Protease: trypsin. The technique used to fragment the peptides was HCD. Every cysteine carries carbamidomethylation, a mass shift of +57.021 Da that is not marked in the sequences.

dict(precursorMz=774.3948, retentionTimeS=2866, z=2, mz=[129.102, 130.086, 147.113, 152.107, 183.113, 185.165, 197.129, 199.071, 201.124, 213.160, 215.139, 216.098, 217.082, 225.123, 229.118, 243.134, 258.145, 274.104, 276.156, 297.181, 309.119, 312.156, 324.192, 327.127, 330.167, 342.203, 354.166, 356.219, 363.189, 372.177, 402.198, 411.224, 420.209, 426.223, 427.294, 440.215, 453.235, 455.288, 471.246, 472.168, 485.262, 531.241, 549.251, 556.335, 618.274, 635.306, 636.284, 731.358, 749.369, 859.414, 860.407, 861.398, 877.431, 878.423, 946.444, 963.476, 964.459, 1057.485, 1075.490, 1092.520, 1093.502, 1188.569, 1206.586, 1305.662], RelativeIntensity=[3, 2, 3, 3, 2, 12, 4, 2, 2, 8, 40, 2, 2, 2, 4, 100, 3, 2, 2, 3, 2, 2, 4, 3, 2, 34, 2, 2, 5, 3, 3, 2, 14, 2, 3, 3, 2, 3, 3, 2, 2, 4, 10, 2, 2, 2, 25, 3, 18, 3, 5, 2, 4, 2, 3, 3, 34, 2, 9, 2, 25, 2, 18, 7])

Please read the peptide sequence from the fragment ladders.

Precursor neutral mass is 1546.775 Da (m/z 774.3948, charge state 2+).

y series (read from the C-terminus; start 19.018, water plus a proton):
y1 147.113: +128.095 = K
y2 276.156: +129.043 = maybe E
y3 363.189: +87.033 = S
y4 420.209: +57.020 = G
y5 549.251: +129.042 = E
y6 636.284: +87.033 = S
y7 749.369: +113.085 = L/I
y8 877.431: +128.062 = Q
y9 964.459: +87.028 = S
y10 1093.502: +129.043 = E
y11 1206.586: +113.084 = L/I
y12 1305.662: +99.076 = V
Whole peptide (MH+) minus the last y ion: 242.12 = possibly E + L/I, or K + N, or N + Q

Beginning at a proton (1.007), read the b ions from the N-terminus:
b2 243.134: +242.127 = possibly E + L/I, or K + N
b3 342.203: +99.069 = V
b4 455.288: +113.085 = L/I

What the steps support is [gap 242.127]VLESQLSEGS[gap 129.043]K; they leave the rest open. Each L may be isoleucine.

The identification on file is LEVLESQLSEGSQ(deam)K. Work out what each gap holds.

- LE: calculated 242.127, observed 242.127
- Q(deam): calculated 129.043, observed 129.043
Whole peptide: calculated 1546.773 Da, measured 1546.775.

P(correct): 99%
Peaks accounted for: b2 at 243.134; a2 at 215.139; y9 at 964.459; b3 at 342.203; y6 at 636.284; y10 at 1093.502; y7 at 749.369; y11 at 1206.586; y4 at 420.209; internal VL-CO at 185.165; y5 at 549.251; y10-H2O at 1075.490; internal VL at 213.160; y12 at 1305.662; y8-NH3 at 860.407; y3 at 363.189; internal EV at 229.118; b3-H2O at 324.192; y8 at 877.431; y5-H2O at 531.241; internal EVLE at 471.246; y9-H2O at 946.444; y1-H2O at 129.102; y2-H2O at 258.145; y1 at 147.113; b4 at 455.288; a4 at 427.294; y4-H2O at 402.198; y8-H2O at 859.414; y7-H2O at 731.358; internal SQ at 216.098; internal LES-H2O at 312.156; y6-H2O at 618.274; internal LS at 201.124; y1-NH3 at 130.086; internal LS-H2O at 183.113; internal SEG at 274.104; y2 at 276.156; internal ES-H2O at 199.071; internal ES at 217.082; internal LES at 330.167; b2-H2O at 225.123; y11-H2O at 1188.569